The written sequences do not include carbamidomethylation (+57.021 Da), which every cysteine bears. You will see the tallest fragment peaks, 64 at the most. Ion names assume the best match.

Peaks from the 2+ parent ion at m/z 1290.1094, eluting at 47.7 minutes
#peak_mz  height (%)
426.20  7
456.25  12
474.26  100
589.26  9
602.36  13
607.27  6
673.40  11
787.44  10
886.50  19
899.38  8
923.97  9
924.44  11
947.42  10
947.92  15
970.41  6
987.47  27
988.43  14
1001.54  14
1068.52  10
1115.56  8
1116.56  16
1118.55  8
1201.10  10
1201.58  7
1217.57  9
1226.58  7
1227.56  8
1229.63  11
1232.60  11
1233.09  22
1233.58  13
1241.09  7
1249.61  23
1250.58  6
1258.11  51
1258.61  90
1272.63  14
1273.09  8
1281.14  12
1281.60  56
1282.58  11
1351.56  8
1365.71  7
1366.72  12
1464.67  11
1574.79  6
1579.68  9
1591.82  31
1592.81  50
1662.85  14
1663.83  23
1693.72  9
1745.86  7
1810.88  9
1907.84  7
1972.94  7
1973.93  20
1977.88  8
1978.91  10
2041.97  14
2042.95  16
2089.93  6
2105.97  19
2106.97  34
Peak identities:
y4 474.26
y5 +K 602.36
y6 +A 673.40
y7 +N 787.44
y8 +V 886.50
y9 +D 1001.54
y10 +N(+0.98) 1116.56
y11 +L 1229.63
y12 +H 1366.72
y14 +PE 1592.81
y15 +A 1663.83
y16 +M(+15.99) 1810.88
y17 +Y 1973.93
y17^2+ 987.47
y22^2+ 1233.09
b15 1693.72
b18 +VNA 1977.88
b19 +K 2105.97
y4-H2O 456.25
y14-H2O 1574.79
y22-CH4SO^2+ 1201.10
b5-NH3 426.20
b6-NH3 589.26
b9-NH3 970.41
b19-CH4SO 2041.97
p-CH4SO^2+ 1258.11
p-NH3^2+ 1281.60
p-CH4SO^2+ M+1 1258.61
b19 M+1 2106.97
Match: NGGTLYYM(+15.99)APEHLN(+0.98)DVNAKPTEK [60%]; alternatively N(+0.98)GGTLYYM(+15.99)APEHLNDVNAKPTEK [25%]
Same sequence; the site is what is uncertain.
Protein match: Receptor-interacting serine/threonine-protein kinase 1 (RIPK1, Q13546); Protein positions: 186-208; Organism: Homo sapiens

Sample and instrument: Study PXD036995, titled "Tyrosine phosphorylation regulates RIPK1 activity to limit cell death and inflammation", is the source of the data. The sample derives from Homo sapiens. Sample conditions: strain: HEK293T; material: cells; genotype: overexpression of Flag-tagged human RIPK1; treatment: anti-Flag pull-down of Flag-RIPK1; extract: anti-Flag immunoprecipitate, in-gel tryptic digest. The digesting enzyme was trypsin. The instrument in this experiment was Orbitrap Fusion; ions were fragmented by HCD.